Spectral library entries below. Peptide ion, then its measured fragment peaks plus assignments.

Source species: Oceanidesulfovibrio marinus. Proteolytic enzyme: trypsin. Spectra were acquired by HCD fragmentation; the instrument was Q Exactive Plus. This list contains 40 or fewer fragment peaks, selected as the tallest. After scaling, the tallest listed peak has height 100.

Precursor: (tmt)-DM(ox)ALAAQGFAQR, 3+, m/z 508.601
> 110.072	23
> 120.081	13 [F immonium]
> 141.102	14
> 169.097	21
> 175.119	27 [y1]
> 200.103	13
> 230.170	46 [whole tag]
> 312.687	23
> 329.238	13
> 338.680	16
> 359.726	14
> 370.200	100
> 376.275	47
> 405.736	16
> 419.734	17
> 437.247	27
> 438.245	14
> 442.277	27
> 447.312	20
> 473.328	15
> 487.308	24
> 489.359	20
> 492.233	19 [b2]
> 521.283	12 [y4]
> 563.269	68 [b3]
> 574.339	19
> 576.354	14
> 578.304	60 [y5]
> 617.419	25
> 672.386	15
> 676.353	30 [b4]
> 688.455	23
> 689.337	12 [y6-NH3]
> 689.440	14
> 705.398	13
> 706.358	21 [y6]
> 747.390	29 [b5]
> 777.394	17 [y7]
> 848.437	14 [y8]
> 860.545	28
ID confidence: secure

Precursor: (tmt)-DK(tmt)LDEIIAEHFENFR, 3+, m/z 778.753
> 110.072	3 [H immonium]
> 120.081	3 [F immonium]
> 175.119	3 [y1]
> 175.156	3
> 194.611	11
> 194.622	10
> 230.170	35 [whole tag]
> 290.116	9
> 359.212	7
> 376.275	100
> 425.202	3 [y6++]
> 430.250	7
> 465.786	18 [b4++]
> 489.359	15
> 530.307	13 [b5++]
> 546.381	60
> 549.307	4
> 572.854	4
> 577.317	5
> 578.321	15
> 586.849	14 [b6++]
> 621.351	7
> 643.391	8 [b7++]
> 648.355	8
> 649.358	37
> 677.421	7
> 678.909	5 [b8++]
> 712.340	3 [y5]
> 734.444	21
> 743.432	7 [b9++]
> 750.406	29
> 760.458	15
> 773.085	4 [prec-NH3+++]
> 848.434	6
> 849.396	5 [y6]
> 978.446	3 [y7]
> 1049.480	4 [y8]
> 1088.568	4
> 1089.070	8
> 1404.688	3 [y11]
ID confidence: secure